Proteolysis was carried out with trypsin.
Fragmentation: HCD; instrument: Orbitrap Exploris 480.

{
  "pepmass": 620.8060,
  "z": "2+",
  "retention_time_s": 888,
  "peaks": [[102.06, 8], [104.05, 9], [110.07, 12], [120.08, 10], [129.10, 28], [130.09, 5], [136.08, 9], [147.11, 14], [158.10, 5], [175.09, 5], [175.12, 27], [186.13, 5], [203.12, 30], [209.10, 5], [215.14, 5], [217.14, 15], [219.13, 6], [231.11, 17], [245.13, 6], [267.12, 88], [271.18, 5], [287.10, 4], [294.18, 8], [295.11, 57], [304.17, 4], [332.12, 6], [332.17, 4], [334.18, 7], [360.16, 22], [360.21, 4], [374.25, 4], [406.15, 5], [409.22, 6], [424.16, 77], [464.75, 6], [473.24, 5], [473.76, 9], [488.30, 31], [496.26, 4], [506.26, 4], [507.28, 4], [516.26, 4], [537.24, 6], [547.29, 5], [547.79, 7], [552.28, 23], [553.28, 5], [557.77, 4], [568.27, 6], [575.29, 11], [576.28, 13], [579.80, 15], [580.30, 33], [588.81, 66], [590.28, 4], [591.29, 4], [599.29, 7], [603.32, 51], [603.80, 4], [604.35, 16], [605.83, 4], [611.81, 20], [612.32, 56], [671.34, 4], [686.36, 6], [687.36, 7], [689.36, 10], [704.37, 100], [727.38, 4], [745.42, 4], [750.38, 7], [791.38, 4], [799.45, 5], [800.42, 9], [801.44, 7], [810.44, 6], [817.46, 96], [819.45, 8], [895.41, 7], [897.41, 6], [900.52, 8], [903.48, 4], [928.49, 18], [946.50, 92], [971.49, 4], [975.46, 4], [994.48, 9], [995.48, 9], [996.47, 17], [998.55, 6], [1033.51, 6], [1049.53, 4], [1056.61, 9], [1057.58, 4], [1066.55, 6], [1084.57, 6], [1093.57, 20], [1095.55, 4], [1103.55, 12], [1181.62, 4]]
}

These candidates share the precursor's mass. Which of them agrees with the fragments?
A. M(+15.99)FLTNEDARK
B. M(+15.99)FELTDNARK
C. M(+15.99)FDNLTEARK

Which one? B, M(+15.99)FELTDNARK. Number of matched b and y ions: 7 for A, 13 for B and 8 for C.

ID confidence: 99%
Ions assigned: 704.37: y6; 817.46: y7; 946.50: y8; 267.12: a2; 424.16: b3; 588.81: prec-CH4SO 2+; 295.11: b2; 603.32: y5; 488.30: y4; 129.10: y1-H2O; 360.16: b3-CH4SO; 1093.57: y9; 928.49: y8-H2O; 231.11: b2-CH4SO; 147.11: y1; 120.08: imm(F); 473.76: y8 2+; 104.05: imm(M); 102.06: imm(E); 464.75: y8-H2O 2+; 686.36: y6-H2O; 537.24: b4; 406.15: b3-H2O; 547.29: y9 2+; 799.45: y7-H2O; 473.24: b4-CH4SO; 215.14: internal LT; 130.09: y1-NH3; 374.25: y3